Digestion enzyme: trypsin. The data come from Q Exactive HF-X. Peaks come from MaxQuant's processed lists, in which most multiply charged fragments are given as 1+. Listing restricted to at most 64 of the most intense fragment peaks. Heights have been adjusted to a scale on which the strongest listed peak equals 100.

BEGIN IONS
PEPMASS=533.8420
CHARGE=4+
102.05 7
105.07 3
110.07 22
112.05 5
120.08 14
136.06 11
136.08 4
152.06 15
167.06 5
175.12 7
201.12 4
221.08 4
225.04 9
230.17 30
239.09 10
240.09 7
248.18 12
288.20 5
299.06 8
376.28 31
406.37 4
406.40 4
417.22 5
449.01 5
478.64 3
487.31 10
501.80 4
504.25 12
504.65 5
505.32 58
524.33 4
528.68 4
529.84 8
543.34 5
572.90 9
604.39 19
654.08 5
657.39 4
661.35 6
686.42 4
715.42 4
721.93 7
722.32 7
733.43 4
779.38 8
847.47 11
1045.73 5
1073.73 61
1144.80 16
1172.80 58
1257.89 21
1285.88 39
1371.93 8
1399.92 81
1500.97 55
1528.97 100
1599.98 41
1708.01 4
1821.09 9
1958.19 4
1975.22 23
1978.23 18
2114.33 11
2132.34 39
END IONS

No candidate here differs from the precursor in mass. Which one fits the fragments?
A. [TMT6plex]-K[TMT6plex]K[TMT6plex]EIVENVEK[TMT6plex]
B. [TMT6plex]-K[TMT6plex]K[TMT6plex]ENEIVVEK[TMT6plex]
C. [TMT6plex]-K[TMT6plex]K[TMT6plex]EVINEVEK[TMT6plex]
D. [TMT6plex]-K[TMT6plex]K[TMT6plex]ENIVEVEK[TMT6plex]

C.

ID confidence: very strong, 99%
Fragment assignments: b7 1528.97, b6 1399.92, b3 1073.73, b4 1172.80, y2 505.32, a7 1500.97, b5 1285.88, precursor 2132.34, y1 376.28, intact tag 230.17, a5 1257.89, y3 604.39, a4 1144.80, y5 847.47, y2-18 487.31, a6 1371.93, immonium E 102.05, a3 1045.73, b8^3 543.34, y4-18 715.42, y4 733.43